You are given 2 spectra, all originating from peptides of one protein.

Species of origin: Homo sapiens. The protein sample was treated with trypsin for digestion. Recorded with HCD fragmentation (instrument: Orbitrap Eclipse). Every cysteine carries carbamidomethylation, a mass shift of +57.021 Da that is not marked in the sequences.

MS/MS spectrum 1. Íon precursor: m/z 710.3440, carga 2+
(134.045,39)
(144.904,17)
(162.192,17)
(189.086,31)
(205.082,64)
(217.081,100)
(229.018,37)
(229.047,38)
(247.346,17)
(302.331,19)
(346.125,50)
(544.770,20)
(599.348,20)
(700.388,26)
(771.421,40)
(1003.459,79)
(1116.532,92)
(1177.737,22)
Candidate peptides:
1) SEEVATKEELVAD	99%
Peak labels: 134.045 [y1], 205.082 [y2], 217.081 [b2], 346.125 [b3], 1003.459 [b9], 1116.532 [b10], 189.086 [a2]

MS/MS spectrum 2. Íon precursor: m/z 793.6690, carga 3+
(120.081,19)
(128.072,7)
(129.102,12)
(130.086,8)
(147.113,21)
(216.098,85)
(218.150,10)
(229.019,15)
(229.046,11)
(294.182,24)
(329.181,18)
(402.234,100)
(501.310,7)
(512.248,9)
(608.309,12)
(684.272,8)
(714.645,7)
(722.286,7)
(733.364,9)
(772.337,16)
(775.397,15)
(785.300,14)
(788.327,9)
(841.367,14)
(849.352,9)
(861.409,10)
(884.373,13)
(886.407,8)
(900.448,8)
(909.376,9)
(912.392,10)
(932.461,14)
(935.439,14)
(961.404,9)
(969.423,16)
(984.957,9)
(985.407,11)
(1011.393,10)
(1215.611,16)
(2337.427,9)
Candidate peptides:
1) SQLESHSDQNM[+15.9949]HQAEEW[+31.9898]FK	90%
Peak labels: 147.113 [y1], 294.182 [y2], 512.248 [y3], 841.367 [y6], 969.423 [y7], 849.352 [y13++], 961.404 [y15++], 216.098 [b2], 329.181 [b3], 884.373 [b8], 129.102 [y1-H2O], 130.086 [y1-NH3], 909.376 [y14-NH3++], 772.337 [p-CH4SO+++], 120.081 [F immonium]

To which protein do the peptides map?
Neurofilament medium polypeptide (NEFM, P07197).

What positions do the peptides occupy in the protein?
SQLESHSDQNMHQAEEWFK (275-293), SEEVATKEELVAD (592-604).

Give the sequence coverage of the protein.
Coverage: 32 of 916 residues, 3%.